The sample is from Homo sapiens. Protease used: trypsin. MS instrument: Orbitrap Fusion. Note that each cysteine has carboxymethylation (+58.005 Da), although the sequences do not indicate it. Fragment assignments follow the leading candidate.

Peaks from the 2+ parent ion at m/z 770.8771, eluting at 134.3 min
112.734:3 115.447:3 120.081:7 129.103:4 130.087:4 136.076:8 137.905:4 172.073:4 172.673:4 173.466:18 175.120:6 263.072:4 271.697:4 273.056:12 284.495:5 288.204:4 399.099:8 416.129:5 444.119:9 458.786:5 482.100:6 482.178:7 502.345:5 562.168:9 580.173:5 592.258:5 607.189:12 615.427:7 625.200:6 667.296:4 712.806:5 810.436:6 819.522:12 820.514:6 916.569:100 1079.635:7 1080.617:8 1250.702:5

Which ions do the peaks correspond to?
y1 +R 175.120, y2 +L 288.204, y4 +TI 502.345, y5 +L 615.427, y7 +GF 819.522, y8 +P 916.569, y8(2+) 458.786, y9 +Y 1079.635, y11 +GN 1250.702, b5 625.200, b2-H2O 273.056, b4-H2O 444.119, b5-H2O 607.189, a2 263.072, internal GN 172.073, imm F 120.081, imm Y 136.076

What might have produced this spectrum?
ECGNYPGFLTILR - confident

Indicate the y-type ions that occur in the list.
y1, y2, y4, y5, y7, y8, y9 and y11.